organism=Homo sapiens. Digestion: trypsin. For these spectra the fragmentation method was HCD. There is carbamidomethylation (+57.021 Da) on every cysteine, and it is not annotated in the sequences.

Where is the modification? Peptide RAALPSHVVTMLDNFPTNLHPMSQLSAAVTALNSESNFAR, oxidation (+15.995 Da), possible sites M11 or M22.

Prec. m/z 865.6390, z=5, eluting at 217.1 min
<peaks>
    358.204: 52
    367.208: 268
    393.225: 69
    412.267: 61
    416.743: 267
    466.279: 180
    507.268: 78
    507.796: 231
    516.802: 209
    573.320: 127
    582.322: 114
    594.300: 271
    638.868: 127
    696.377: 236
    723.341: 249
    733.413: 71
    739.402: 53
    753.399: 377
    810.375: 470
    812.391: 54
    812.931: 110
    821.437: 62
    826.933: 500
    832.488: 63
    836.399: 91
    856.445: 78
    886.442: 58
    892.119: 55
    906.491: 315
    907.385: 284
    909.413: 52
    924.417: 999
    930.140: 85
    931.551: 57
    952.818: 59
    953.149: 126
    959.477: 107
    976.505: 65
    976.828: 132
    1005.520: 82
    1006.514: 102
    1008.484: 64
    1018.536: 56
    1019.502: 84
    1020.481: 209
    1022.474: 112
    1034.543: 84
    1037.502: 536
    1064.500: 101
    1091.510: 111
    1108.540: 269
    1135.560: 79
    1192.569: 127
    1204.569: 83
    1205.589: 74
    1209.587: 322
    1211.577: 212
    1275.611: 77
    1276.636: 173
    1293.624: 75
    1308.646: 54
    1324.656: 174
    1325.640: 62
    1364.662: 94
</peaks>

The peptide is RAALPSHVVTMLDNFPTNLHPM[+15.9949]SQLSAAVTALNSESNFAR, with the modification on M22. The fragment evidence, b13++ at 696.377, b14++ at 753.399 and b15++ at 826.933, agrees with M22 but not with M11.

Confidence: 99%
What each peak is: 393.225 -> y3, 507.268 -> y4, 594.300 -> y5, 723.341 -> y6, 810.375 -> y7, 924.417 -> y8, 1037.502 -> y9, 1108.540 -> y10, 1209.587 -> y11, 1308.646 -> y12, 412.267 -> b4, 733.413 -> b7, 367.208 -> b7++, 832.488 -> b8, 416.743 -> b8++, 931.551 -> b9, 466.279 -> b9++, 516.802 -> b10++, 582.322 -> b11++, 638.868 -> b12++, 696.377 -> b13++, 753.399 -> b14++, 826.933 -> b15++, 892.119 -> b24+++, 907.385 -> y8-NH3, 1020.481 -> y9-NH3, 1091.510 -> y10-NH3, 1192.569 -> y11-NH3, 358.204 -> b7-H2O++, 507.796 -> b10-H2O++, 573.320 -> b11-H2O++